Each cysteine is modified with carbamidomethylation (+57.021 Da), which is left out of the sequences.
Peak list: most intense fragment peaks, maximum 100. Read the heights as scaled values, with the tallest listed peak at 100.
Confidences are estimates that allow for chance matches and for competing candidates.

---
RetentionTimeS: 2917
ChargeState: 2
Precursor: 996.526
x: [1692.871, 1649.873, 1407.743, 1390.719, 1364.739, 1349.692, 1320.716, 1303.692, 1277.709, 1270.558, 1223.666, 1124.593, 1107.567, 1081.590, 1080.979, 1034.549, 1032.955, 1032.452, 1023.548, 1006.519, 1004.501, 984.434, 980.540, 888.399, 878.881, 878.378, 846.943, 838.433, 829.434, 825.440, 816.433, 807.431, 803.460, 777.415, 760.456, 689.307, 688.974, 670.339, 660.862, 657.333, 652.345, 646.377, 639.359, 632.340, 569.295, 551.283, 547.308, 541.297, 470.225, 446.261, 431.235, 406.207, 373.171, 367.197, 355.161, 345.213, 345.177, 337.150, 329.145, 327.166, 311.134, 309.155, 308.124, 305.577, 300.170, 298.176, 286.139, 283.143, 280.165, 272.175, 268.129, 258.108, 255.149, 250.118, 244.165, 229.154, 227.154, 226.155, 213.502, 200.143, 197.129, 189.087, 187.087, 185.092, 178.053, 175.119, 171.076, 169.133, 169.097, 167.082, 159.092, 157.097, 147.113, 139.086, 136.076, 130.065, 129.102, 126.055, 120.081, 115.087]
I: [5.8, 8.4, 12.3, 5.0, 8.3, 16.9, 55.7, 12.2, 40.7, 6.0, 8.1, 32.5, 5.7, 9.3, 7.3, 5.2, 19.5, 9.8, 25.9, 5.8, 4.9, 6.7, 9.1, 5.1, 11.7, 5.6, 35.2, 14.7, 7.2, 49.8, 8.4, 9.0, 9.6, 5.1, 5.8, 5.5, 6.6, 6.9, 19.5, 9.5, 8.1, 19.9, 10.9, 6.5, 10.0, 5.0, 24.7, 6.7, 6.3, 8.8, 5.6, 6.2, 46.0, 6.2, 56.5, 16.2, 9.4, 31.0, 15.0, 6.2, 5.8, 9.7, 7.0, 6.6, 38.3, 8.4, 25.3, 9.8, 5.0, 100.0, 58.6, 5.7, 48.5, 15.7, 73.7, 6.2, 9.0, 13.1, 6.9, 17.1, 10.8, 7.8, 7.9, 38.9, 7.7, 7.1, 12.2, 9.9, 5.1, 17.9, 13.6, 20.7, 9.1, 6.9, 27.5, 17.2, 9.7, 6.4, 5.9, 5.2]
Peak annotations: 147.113 y(1) +K, 244.165 y(2) +P, 345.213 y(3) +T, 446.261 y(4) +T, 547.308 y(5) +T, 646.377 y(6) +V, 803.460 y(7) +R[Deamidated], 1023.548 y(9) +GY, 1124.593 y(10) +T, 1223.666 y(11) +V, 1320.716 y(12) +P, 660.862 y(12)²⁺, 1407.743 y(13) +S, 1692.871 y(16) +PST, 846.943 y(16)²⁺, 300.170 b(2) +WL, 129.102 y(1)-H2O, 226.155 y(2)-H2O, 1006.519 y(9)-NH3, 1107.567 y(10)-NH3, 1303.692 y(12)-NH3, 652.345 y(12)-NH3²⁺, 1390.719 y(13)-NH3, 838.433 y(16)-NH3²⁺, 272.175 a(2), 268.129 int(PST-H2O), 280.165 int(LPS-H2O), 286.139 int(PST), 298.176 int(LPS), 373.171 int(PSTS), 470.225 int(PSTSP), 569.295 int(PSTSPV), 136.076 Imm-Y, 159.092 Imm-W
Call: WLPSTSPVTGYR[Deamidated]VTTTPK
P(correct): 90%
Modified residues: citrullination on R12
Calculated mass: 1991.0364 Da
Explained intensity: 49%
Bonds covered: 13 of 17
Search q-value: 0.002
Protein match: Fibronectin (Fn1, P11276)
Location: 1652-1669
Species: Mus musculus
Measured neutral mass: 1991.037 Da
Order not shown by the fragments: W1-L2, P3-T5, G10-Y11

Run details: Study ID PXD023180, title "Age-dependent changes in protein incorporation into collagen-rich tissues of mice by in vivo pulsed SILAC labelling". The sample was obtained from Mus musculus. Conditions of this sample: treatment: pulsed SILAC heavy lysine diet. Peptides were produced with trypsin as the protease. Peptide fragmentation: HCD.